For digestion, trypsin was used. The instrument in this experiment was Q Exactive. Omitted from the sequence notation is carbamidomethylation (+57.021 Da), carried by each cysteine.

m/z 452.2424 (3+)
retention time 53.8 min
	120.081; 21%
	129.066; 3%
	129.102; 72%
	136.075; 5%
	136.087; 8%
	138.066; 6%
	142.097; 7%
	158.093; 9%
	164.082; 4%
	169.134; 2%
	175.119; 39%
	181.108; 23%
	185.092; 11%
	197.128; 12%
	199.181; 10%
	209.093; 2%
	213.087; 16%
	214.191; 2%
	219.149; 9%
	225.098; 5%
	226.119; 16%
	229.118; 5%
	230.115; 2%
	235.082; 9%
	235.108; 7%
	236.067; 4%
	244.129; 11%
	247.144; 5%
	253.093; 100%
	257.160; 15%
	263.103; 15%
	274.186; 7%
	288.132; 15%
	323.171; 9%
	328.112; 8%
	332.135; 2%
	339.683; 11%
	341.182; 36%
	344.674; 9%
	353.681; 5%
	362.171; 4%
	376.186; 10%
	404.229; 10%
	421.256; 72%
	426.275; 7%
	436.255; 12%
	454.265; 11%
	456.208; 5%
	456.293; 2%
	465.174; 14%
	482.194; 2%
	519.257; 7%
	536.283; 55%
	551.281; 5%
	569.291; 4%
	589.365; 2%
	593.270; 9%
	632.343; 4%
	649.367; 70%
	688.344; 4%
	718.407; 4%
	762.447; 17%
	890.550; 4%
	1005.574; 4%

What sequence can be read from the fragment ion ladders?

The neutral mass of the precursor (m/z 452.2424, 3+) is 1353.705 Da.

y series, C-terminal end first, starting from the mass of water plus a proton (19.018):
y1 175.119: +156.101 = R
y2 274.186: +99.067 = V
y3 421.256: +147.070 = F
y4 536.283: +115.027 = D
y5 649.367: +113.084 = L/I
y6 762.447: +113.080 = L/I
y7 890.550: +128.103 = K
y8 1005.574: +115.024 = D
Remaining mass between the last y ion and MH+: 349.14 = a gap (could be W + Y, in either order)

b ladder as read from the N-terminus, with a proton (1.007) as the base:
b2 253.093: +252.086 = a gap (could be D + H, in either order)
b4 465.174: +212.081 = a gap (could be D + P, in either order)
b5 593.270: +128.096 = K

The complement of y 1005.574 lies 97.05 from b 253.093: P

Sequence with mass gaps: (252.086 Da)PDKLLDFVR. L = Leu or Ile.

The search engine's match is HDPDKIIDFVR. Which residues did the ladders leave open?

HD weighs 252.086, for the gap of 252.086.
The whole peptide comes to 1353.704 Da, against 1353.705 measured.

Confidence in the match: near certain
Fragment annotation: imm(F) = 120.081 | y1-NH3 = 158.093 | y1 = 175.119 | int(DP-CO) = 185.092 | int(DP) = 213.087 | int(FV-CO) = 219.149 | a2 = 225.098 | int(ID) = 229.118 | b2-H2O = 235.082 | int(DF-CO) = 235.108 | int(DK) = 244.129 | int(FV) = 247.144 | b2 = 253.093 | y2-NH3 = 257.160 | int(DF) = 263.103 | y2 = 274.186 | b5-H2O++ = 288.132 | int(DPD) = 328.112 | b3-H2O = 332.135 | int(PDK) = 341.182 | b6-H2O++ = 344.674 | b6++ = 353.681 | int(DFV) = 362.171 | int(IDF) = 376.186 | y3-NH3 = 404.229 | y3 = 421.256 | int(PDKI) = 454.265 | int(DPDK) = 456.208 | b4 = 465.174 | y4-NH3 = 519.257 | y4 = 536.283 | b5 = 593.270 | y5-NH3 = 632.343 | y5 = 649.367 | b6-H2O = 688.344 | y6 = 762.447 | y7 = 890.550 | y8 = 1005.574